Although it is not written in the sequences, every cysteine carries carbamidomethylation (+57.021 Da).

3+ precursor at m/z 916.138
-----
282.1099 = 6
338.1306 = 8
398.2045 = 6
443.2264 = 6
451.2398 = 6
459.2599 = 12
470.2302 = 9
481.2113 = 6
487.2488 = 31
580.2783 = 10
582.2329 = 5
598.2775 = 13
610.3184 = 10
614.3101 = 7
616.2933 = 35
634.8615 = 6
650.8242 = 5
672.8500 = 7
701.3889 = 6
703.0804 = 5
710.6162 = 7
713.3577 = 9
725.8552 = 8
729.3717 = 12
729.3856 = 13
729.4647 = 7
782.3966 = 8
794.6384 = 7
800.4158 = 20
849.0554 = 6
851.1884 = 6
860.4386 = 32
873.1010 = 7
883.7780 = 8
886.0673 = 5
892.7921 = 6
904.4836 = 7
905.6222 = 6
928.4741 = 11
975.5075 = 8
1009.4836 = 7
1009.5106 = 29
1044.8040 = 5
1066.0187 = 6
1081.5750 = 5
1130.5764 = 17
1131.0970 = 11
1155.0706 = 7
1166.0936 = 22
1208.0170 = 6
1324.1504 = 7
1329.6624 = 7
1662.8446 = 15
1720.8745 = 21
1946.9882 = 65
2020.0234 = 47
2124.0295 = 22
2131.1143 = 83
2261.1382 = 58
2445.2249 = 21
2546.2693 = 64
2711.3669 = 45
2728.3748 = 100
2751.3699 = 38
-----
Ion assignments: 1662.8446 y16, 860.4386 y17++, 1946.9882 y19, 1009.5106 y20++, 2131.1143 y21, 1130.5764 y22++, 1166.0936 y23++, 2445.2249 y24, 2546.2693 y25, 1324.1504 y26++, 487.2488 b5, 616.2933 b6, 729.3717 b7, 800.4158 b8, 928.4741 b9, 729.3856 y7-H2O, 580.2783 y11-NH3++, 398.2045 b4-H2O, 470.2302 b5-NH3, 598.2775 b6-H2O, 782.3966 b8-H2O
Candidate: VTTNAEIAQVGTISANGDKEVGEMIAK
Conf.: probable
Alternatives: none
PTMs: none | Formula: C115H196N32O43S | Monoisotopic mass: 2745.3855 Da | Share of listed intensity explained: 48% | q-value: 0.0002 | Protein match: Chaperonin GroEL (groEL, B8H163) | Organism: Caulobacter vibrioides | Order taken from the database: T12-K27

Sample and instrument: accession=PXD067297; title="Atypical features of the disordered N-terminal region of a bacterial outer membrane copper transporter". The sample is from Caulobacter vibrioides NA1000. Recorded for this sample: strain: NA1000; medium: PYE. Digestion protease: trypsin. Source instrument: timsTOF Pro.